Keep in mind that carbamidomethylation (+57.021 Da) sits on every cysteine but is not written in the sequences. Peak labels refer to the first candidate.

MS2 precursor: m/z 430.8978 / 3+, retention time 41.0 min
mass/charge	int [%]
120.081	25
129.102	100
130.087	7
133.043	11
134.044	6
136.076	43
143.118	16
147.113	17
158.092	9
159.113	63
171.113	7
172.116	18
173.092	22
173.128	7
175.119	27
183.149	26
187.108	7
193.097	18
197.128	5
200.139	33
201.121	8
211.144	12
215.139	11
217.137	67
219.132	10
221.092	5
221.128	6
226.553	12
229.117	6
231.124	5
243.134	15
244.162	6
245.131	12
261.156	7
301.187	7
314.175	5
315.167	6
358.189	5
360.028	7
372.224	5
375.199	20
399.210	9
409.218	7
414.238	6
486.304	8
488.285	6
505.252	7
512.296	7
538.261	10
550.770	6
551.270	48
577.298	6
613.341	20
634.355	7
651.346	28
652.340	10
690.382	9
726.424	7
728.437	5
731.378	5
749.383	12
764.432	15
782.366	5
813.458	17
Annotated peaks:
175.119	y1+ +R
399.210	y3+ +HS
512.296	y4+ +I
613.341	y5+ +T
726.424	y6+ +L
813.458	y7+ +S
315.167	b4+
158.092	y1-NH3+
136.076	immonium Y
Call: GSIGYSLTIHSR, probability 0.90
PTMs: none
Monoisotopic mass: 1289.6728 Da
Mass error: -1.0 ppm
Source protein: Phosphoribosylformylglycinamidine synthase subunit PurL (purL, H9UD59)
Position in protein: 394-405
Species: Fervidobacterium pennivorans
Neutral mass: 1289.672 Da

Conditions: The specimen is from Fervidobacterium pennivorans DSM 9078. Sample conditions: strain: DSM 9078; genome: CP003260. Protein digestion was performed with trypsin. Instrument | Orbitrap Exploris 480.